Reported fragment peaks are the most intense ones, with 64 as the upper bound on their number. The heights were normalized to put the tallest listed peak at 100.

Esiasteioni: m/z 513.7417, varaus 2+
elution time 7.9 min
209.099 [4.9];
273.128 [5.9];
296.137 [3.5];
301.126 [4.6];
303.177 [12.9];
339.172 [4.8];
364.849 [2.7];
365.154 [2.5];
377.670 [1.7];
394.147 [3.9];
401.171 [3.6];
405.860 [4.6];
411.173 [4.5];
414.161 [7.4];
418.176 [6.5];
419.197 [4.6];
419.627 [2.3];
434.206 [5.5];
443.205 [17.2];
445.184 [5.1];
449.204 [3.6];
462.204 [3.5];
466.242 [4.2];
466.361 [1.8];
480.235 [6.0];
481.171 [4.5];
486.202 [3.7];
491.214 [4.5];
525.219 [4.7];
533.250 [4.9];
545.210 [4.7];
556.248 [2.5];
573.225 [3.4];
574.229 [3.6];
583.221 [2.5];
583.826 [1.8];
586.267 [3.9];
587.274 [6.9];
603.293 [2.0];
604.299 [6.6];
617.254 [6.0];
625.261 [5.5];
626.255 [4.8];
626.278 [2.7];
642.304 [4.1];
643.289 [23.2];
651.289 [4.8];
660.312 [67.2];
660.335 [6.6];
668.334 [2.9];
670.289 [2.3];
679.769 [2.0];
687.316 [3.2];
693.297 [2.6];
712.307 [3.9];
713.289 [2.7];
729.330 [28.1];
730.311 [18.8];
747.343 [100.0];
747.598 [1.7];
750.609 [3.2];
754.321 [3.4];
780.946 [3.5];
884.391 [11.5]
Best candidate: AAHSGHYQR
Est. probability: 0.99
Modified residues: none
Chemical formula: C43H63N17O13
Monoisotopic mass: 1025.4791 Da
Precursor error: -10.0 ppm
Bonds covered: 6 of 8
Species: Mus musculus
Precursor neutral mass: 1025.469 Da
Order taken from the database: Q8-R9
What each peak is:
- internal-AH, 209.099
- internal-HY, 301.126
- y2, 303.177
- b8-NH3++, 418.176
- y3-NH3, 449.204
- y3, 466.242
- internal-GHYQ, 486.202
- y4-NH3, 586.267
- y4, 603.293
- y5-NH3, 643.289
- y5, 660.312
- y6-H2O, 729.330
- y6-NH3, 730.311
- y6, 747.343
- y7, 884.391

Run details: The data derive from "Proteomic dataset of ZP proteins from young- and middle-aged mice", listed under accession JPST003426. Taxon: Mus musculus. The study compares zona pellucida proteins isolated from metaphase II oocytes of young and middle-aged female mice to examine how reproductive aging changes the zona pellucida proteome. Experimental condition: material: zona pellucida from MII oocytes. Protein cleavage by trypsin.